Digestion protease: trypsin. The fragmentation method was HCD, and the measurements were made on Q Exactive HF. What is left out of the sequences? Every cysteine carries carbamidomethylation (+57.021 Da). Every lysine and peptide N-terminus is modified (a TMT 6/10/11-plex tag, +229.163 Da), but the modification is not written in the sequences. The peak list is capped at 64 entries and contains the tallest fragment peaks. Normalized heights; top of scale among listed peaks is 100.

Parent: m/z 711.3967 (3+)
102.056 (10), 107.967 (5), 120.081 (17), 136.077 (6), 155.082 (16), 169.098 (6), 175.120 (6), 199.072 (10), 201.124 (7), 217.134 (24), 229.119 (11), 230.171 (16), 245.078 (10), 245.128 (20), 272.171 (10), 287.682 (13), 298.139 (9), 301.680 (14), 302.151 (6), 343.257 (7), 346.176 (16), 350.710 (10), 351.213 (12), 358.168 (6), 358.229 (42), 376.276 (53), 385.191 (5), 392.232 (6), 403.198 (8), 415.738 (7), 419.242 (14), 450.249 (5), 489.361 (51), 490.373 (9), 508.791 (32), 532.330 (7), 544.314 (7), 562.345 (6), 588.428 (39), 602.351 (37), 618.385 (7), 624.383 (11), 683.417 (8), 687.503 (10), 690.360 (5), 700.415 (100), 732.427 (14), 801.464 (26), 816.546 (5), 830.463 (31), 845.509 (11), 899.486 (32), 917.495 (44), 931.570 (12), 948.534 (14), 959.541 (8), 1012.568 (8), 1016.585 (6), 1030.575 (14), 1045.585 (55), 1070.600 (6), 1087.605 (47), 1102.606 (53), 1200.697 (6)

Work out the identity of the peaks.
y1+ +R 175.120 | y2+ +P 272.171 | y3+ +F 419.242 | y4+ +I 532.330 | y6+ +PA 700.415 | y6++ 350.710 | y7+ +T 801.464 | y8+ +F 948.534 | y9+ +P 1045.585 | y10+ +G 1102.606 | b1+ +Q 358.229 | b3+ +PF 602.351 | b5+ +VE 830.463 | b6+ +S 917.495 | b7+ +L 1030.575 | b8+ +G 1087.605 | y7-H2O++ 392.232 | b4-H2O+ 683.417 | b6-H2O+ 899.486 | b7-H2O+ 1012.568 | int GP 155.082 | int PA 169.098 | int SL 201.124 | int PF-CO 217.134 | int VE 229.119 | int PF 245.128 | int GPF 302.151 | int PFT 346.176 | int GPFT 403.198 | immonium E 102.056 | immonium F 120.081 | intact tag 230.171

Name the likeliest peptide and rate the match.
QPFVESLGPFTPAIFPR
Estimated confidence: 99%
Other possibilities: none in contention
Further peaks fit a co-eluting peptide: IFQNLNGALDEVVLK, 3+, precursor 711.09. Ions: y1+ 376.276 | y2+ 489.361 | y3+ 588.428 | b3+ 618.385 | y4+ 687.503 | b4+ 732.427 | y5+ 816.546 | b5+ 845.509 | y6+ 931.570 | b9+ 1200.697